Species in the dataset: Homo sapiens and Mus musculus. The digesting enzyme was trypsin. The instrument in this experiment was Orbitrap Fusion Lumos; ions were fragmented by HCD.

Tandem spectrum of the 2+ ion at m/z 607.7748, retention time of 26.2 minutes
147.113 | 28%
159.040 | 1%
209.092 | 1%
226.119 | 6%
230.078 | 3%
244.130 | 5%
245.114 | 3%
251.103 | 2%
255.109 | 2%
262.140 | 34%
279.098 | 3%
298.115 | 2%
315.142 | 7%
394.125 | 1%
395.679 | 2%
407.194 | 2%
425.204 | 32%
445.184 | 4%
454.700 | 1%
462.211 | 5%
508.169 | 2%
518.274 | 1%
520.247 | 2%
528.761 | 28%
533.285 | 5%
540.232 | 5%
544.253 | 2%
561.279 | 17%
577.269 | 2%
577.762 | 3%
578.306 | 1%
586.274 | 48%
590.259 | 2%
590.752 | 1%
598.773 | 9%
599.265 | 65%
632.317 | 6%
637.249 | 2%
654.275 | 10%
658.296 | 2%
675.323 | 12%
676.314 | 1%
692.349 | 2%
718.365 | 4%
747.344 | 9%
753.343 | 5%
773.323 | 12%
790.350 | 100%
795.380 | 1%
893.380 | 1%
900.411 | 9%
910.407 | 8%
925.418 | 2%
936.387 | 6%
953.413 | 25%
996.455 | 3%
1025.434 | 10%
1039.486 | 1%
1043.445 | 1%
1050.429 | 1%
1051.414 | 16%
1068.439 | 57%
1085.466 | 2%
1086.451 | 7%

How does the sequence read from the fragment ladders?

The neutral mass is 1213.535 Da for the 2+ precursor at m/z 607.7748.

y ladder (C-terminus first), start = water + proton (19.018):
y1 147.113: +128.095 = K
y2 262.140: +115.027 = D
y3 425.204: +163.064 = Y
y4 540.232: +115.028 = D
y5 654.275: +114.043 = N
y6 753.343: +99.068 = V
y7 900.411: +147.068 = F
Interval from the last y ion to the full peptide (MH+): 314.13 = a gap, perhaps Q + W

b series | from N-terminus | start H+ (1.007):
b1 159.040: +158.033 = D with the terminal +43.01
b2 315.142: +156.102 = R
b3 462.211: +147.069 = F
b4 561.279: +99.068 = V
b5 675.323: +114.044 = N
b6 790.350: +115.027 = D
b7 953.413: +163.063 = Y
b8 1068.439: +115.026 = D
Step from the last b ion to MH+ less water: 128.09 = K

[Carbamyl]-DRFVNDYDK, calculated mass 1213.536 Da, is the peptide that was matched.

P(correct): 90%
Identified fragments:
| m/z | ion |
|---|---|
| 147.113 | y1 |
| 262.140 | y2 |
| 425.204 | y3 |
| 540.232 | y4 |
| 654.275 | y5 |
| 753.343 | y6 |
| 900.411 | y7 |
| 528.761 | y8++ |
| 159.040 | b1 |
| 315.142 | b2 |
| 462.211 | b3 |
| 561.279 | b4 |
| 675.323 | b5 |
| 790.350 | b6 |
| 395.679 | b6++ |
| 953.413 | b7 |
| 1068.439 | b8 |
| 244.130 | y2-H2O |
| 245.114 | y2-NH3 |
| 407.194 | y3-H2O |
| 637.249 | y5-NH3 |
| 1039.486 | y8-NH3 |
| 520.247 | y8-NH3++ |
| 298.115 | b2-NH3 |
| 445.184 | b3-NH3 |
| 544.253 | b4-NH3 |
| 658.296 | b5-NH3 |
| 773.323 | b6-NH3 |
| 936.387 | b7-NH3 |
| 1050.429 | b8-H2O |
| 1051.414 | b8-NH3 |
| 533.285 | a4 |
| 925.418 | a7 |
| 598.773 | prec-H2O++ |
| 599.265 | prec-NH3++ |
| 230.078 | int(ND) |
| 251.103 | int(DY-CO) |
| 279.098 | int(DY) |
| 394.125 | int(DYD) |
| 508.169 | int(NDYD) |